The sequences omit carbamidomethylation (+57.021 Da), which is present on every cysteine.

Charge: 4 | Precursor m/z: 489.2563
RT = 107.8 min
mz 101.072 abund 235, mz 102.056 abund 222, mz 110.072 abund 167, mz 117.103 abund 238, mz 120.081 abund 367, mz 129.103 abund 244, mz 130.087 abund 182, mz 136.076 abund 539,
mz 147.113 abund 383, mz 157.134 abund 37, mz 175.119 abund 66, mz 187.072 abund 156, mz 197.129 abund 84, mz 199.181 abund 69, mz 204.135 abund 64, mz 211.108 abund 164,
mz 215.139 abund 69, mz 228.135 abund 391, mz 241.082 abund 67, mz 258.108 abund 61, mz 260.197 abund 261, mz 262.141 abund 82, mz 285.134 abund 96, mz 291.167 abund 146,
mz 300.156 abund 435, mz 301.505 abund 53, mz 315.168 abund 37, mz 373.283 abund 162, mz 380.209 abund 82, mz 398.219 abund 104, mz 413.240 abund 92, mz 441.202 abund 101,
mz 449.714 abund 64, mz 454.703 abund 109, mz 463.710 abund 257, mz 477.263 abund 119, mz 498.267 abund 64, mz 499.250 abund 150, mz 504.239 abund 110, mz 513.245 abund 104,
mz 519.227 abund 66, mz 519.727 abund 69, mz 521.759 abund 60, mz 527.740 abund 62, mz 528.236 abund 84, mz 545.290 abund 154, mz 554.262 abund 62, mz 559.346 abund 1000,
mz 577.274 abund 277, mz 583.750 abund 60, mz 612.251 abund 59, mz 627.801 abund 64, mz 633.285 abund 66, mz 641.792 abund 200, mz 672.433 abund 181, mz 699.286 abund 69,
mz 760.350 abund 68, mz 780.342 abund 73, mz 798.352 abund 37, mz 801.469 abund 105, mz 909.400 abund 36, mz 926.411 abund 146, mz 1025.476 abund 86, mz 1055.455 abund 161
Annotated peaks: 101.07 (imm(Q)), 102.06 (imm(E)), 110.07 (imm(H)), 129.10 (y1-H2O), 130.09 (y1-NH3), 136.08 (imm(Y)), 147.11 (y1), 187.07 (int(GE)), 211.11 (b2-NH3), 228.14 (b2), 258.11 (int(QE)), 260.20 (y2), 300.16 (int(EIG)), 315.17 (b3), 373.28 (y3), 413.24 (int(IGEL)), 454.70 (b8-H2O++), 463.71 (b8++), 504.24 (b9-H2O++), 513.25 (b9++), 559.35 (y5), 577.27 (b10++), 633.29 (b11-NH3++), 641.79 (b11++), 672.43 (y6), 801.47 (y7), 926.41 (b8), 1025.48 (b9)
Plausible peptides: {"VQSSYHHSVQEIGELLK": "99%"}
Chemical formula: C86H136N24O28 | Species: Gallus gallus | Observed mass: 1952.996 Da | Residues whose order the peaks leave open: V1-Q2, S4-S8, G13-E14

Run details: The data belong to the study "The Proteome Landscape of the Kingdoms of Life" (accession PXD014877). Sample conditions: organism: Gallus gallus; fraction: high-pH fraction 7. The digesting enzyme was trypsin. Instrument: Q Exactive (fragmentation by HCD).